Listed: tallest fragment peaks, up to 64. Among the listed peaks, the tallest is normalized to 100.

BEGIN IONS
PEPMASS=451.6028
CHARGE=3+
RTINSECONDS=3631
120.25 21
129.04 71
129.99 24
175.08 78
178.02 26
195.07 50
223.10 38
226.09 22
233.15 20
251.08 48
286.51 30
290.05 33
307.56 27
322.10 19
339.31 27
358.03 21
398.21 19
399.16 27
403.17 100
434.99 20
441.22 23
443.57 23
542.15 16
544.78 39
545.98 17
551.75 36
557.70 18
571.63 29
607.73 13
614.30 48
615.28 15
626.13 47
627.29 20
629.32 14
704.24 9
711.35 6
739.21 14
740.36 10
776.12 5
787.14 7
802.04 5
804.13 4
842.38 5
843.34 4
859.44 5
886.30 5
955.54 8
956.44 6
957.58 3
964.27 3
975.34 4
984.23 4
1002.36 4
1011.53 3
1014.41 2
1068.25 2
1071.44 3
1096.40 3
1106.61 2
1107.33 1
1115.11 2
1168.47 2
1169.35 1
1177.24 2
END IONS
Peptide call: HLFLDLPKLEK, probability 0.98
Mods: none
Monoisotopic mass: 1351.7864 Da
Precursor error: +0.1 ppm
Matched intensity: 49%
Bond coverage: 7 of 10
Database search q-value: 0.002
Measured neutral mass: 1351.787 Da
Ion assignments:
mz,ion
120.25,imm F
129.04,y1-18
195.07,y3^2
223.10,a2
233.15,b2-18
251.08,b2
307.56,y5^2
398.21,b3
403.17,b10^3
551.75,y9^2
614.30,y5
615.28,y5+i
626.13,b5
627.29,b5+i
739.21,b6
842.38,y7
955.54,y8
956.44,y8+i

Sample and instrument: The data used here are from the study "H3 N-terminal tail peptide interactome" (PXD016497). Sample species: Xenopus laevis. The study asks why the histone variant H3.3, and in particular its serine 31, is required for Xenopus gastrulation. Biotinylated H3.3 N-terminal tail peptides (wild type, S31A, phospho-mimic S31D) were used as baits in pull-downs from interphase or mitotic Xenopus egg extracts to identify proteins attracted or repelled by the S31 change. Conditions of this sample: material: egg extract; extract: biotinylated H3.3 N-terminal tail peptide pull-down, streptavidin beads. Proteins were digested with trypsin. Fragmentation: HCD; instrument: Orbitrap Fusion. Fragment tolerance: 0.5 m/z.